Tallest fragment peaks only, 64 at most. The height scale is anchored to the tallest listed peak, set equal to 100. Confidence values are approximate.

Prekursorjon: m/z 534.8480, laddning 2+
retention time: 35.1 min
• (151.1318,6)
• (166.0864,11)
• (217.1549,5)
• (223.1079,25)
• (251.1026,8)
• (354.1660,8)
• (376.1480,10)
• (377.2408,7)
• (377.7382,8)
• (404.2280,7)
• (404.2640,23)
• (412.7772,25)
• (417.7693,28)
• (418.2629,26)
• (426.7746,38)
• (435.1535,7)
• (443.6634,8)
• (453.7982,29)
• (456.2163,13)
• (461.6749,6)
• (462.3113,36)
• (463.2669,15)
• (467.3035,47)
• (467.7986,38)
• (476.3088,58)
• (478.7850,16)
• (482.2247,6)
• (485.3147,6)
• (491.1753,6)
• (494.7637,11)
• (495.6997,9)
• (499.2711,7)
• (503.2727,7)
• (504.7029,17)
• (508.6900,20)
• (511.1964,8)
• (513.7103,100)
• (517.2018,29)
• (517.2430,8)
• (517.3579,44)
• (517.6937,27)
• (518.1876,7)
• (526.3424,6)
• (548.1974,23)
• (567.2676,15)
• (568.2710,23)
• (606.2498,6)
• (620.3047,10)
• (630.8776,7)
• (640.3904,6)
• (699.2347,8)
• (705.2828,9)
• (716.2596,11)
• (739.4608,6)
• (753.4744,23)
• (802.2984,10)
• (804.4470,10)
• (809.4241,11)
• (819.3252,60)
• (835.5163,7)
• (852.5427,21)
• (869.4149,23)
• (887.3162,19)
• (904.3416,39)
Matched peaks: 217.1549 [y2] | 640.3904 [b5] | 753.4744 [b6] | 377.2408 [b6 2+] | 852.5427 [b7] | 426.7746 [b7 2+] | 476.3088 [b8 2+] | 462.3113 [y8-NH3 2+] | 835.5163 [b7-NH3] | 417.7693 [b7-H2O 2+] | 418.2629 [b7-NH3 2+] | 467.3035 [b8-H2O 2+] | 467.7986 [b8-NH3 2+]
Best candidate: QRNKLIVVV - 95%
Modifications: none; Molecular formula: C48H89N15O12; Calculated mass: 1067.6815 Da; Mass error: -0.1 ppm; Intensity explained: 29%; Cleavages seen: 4 of 8; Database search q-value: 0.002; Protein: Extended synaptotagmin-2 (ESYT2, A0FGR8); Measured neutral mass: 1067.681 Da; Residues the ladder does not order: Q1-L5

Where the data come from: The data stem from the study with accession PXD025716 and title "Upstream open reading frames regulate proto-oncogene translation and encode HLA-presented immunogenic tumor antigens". In terms of species, the sample is from Homo sapiens. The sample: material: CD34-enriched hematopoietic progenitor cells from mobilized blood; clinical group: benign (no hematological malignancy); extract: HLA class I peptides (W6/32 immunoaffinity); method: nano-LC-MS/MS, Orbitrap Fusion Lumos, CID, positive. Was there a digestion step? No, the peptides were measured without protease treatment. How were the ions fragmented? By CID.